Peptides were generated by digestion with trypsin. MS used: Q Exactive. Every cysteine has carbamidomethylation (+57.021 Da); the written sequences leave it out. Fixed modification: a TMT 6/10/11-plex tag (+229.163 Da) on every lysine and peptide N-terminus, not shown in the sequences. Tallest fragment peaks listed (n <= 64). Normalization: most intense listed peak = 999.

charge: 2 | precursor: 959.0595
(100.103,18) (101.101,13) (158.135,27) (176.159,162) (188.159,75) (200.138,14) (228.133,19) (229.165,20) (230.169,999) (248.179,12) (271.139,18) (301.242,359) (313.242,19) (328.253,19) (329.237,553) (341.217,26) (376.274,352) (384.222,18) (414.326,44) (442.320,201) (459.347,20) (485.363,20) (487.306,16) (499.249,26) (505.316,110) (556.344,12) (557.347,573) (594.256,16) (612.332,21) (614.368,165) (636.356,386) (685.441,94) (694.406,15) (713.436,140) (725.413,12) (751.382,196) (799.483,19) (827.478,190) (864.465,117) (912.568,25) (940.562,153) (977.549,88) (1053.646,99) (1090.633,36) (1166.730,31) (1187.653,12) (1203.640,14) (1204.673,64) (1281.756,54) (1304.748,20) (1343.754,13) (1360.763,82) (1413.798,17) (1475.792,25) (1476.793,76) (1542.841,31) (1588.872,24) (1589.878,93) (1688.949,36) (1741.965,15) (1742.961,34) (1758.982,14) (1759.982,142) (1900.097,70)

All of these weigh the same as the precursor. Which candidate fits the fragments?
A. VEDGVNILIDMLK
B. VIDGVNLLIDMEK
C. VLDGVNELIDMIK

Choice B, VIDGVNLLIDMEK.

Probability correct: 99%
Labelled peaks: 376.274 is y1, 505.316 is y2, 636.356 is y3, 751.382 is y4, 864.465 is y5, 977.549 is y6, 1090.633 is y7, 1204.673 is y8, 1360.763 is y10, 1475.792 is y11, 1588.872 is y12, 329.237 is b1, 442.320 is b2, 557.347 is b3, 614.368 is b4, 713.436 is b5, 827.478 is b6, 940.562 is b7, 1053.646 is b8, 1166.730 is b9, 1281.756 is b10, 487.306 is y2-H2O, 1187.653 is y8-NH3, 301.242 is a1, 414.326 is a2, 685.441 is a5, 799.483 is a6, 912.568 is a7, 200.138 is NL-CO internal, 228.133 is NL internal, 271.139 is GVN internal, 341.217 is NLL internal, 384.222 is GVNL internal, 230.169 is tag ion